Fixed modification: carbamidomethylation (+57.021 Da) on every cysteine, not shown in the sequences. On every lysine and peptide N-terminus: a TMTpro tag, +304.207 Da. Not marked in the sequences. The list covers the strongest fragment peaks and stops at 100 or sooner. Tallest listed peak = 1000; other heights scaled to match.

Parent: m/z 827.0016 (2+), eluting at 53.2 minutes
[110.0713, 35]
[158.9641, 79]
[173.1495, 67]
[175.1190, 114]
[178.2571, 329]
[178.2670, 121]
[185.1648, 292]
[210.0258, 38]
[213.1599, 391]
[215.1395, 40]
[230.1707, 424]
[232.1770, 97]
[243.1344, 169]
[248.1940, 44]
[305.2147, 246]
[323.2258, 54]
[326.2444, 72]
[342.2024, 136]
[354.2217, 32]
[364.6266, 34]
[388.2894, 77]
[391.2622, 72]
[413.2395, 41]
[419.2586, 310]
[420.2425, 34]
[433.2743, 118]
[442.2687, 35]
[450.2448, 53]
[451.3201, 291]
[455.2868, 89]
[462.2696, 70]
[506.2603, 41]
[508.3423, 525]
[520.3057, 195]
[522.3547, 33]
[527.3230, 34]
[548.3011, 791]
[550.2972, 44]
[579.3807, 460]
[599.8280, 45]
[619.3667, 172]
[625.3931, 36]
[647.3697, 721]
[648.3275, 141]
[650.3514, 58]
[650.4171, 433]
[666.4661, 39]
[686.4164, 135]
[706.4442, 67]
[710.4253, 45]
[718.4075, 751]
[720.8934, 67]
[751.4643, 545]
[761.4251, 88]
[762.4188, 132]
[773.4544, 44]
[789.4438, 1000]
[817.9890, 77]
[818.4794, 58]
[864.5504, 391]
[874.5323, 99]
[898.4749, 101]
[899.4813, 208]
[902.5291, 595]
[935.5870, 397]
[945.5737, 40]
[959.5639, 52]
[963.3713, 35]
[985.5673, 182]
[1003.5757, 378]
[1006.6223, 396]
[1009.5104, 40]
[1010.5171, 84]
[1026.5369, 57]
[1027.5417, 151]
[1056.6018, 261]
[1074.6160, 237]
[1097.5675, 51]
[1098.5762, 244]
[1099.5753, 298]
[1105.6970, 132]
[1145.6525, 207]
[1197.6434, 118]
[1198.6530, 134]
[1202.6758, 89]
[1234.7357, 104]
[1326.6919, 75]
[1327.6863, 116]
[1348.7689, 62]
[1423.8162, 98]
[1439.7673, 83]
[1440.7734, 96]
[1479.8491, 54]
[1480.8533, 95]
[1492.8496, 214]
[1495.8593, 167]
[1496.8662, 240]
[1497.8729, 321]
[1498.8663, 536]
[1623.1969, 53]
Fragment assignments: y1 +K (451.3201) | y2 +G (508.3423) | y3 +A (579.3807) | y4 +A (650.4171) | y5 +T (751.4643) | y6 +L (864.5504) | y7 +A (935.5870) | y8 +A (1006.6223) | y9 +V (1105.6970) | y10 +E (1234.7357) | b1 +N (419.2586) | b2 +E (548.3011) | b3 +V (647.3697) | b4 +A (718.4075) | b5 +A (789.4438) | b6 +L (902.5291) | b7 +T (1003.5757) | b8 +A (1074.6160) | b9 +A (1145.6525) | b10 +G (1202.6758) | b7-18 (985.5673) | b8-18 (1056.6018) | a1 (391.2622) | a2 (520.3057) | a6 (874.5323) | parent-18^2+ (817.9890) | parent-17^2+ (818.4794) | internal-LT (215.1395) | intact tag (305.2147)
Best hit: NEVAALTAAGK 0.90
Modified residues: only the fixed ones | Molecular formula: C60[13C]14H127N15[15N]4O22 | Theoretical neutral mass: 1651.9754 Da | Precursor error: +8.0 ppm | Bonds covered: 10 of 10 | Neutral mass: 1651.989 Da | Stretches of unproven order: none

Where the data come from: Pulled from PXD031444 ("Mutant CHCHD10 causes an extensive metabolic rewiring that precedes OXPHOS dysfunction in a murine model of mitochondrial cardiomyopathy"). Organism(s): Mus musculus. The sample: material: heart. Digestion enzyme: trypsin. Spectra from Orbitrap Fusion Lumos, fragmentation method HCD.